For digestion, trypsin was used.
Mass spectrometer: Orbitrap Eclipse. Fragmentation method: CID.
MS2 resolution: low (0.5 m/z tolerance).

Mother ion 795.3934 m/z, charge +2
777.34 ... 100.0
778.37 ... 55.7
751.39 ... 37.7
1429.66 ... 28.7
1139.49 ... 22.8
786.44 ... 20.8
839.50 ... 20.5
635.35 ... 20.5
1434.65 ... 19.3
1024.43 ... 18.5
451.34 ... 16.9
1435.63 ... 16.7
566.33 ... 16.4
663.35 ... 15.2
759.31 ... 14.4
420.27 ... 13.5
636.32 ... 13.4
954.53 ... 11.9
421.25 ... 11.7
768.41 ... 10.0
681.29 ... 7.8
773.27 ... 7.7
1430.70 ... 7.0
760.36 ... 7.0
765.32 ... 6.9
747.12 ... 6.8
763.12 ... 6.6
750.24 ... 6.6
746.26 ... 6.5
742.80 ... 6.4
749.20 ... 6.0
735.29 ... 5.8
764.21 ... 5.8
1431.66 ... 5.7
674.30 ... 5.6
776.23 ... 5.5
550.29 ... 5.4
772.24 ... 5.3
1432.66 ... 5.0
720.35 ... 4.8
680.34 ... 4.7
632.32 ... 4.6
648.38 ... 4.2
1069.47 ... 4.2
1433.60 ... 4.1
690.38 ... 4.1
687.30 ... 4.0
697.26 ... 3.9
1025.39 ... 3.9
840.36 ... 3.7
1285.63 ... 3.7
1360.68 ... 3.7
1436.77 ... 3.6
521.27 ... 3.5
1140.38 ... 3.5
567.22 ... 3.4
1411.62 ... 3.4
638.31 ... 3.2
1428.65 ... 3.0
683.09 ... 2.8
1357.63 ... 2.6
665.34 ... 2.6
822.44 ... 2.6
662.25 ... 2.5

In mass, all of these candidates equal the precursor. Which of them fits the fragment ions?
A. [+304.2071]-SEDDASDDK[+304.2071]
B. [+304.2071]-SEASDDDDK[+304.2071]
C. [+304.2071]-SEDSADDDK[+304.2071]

Option A: [+304.2071]-SEDDASDDK[+304.2071].

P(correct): 99%
Ion assignments: [(451.34, "y1+"), (566.33, "y2+"), (681.29, "y3+"), (768.41, "y4+"), (839.50, "y5+"), (420.27, "y5++"), (954.53, "y6+"), (1069.47, "y7+"), (521.27, "b2+"), (636.32, "b3+"), (751.39, "b4+"), (1024.43, "b7+"), (1139.49, "b8+"), (663.35, "y3-H2O+"), (786.44, "p-H2O++"), (567.22, "y2+ iso1"), (840.36, "y5+ iso1"), (1025.39, "b7+ iso1"), (1140.38, "b8+ iso1")]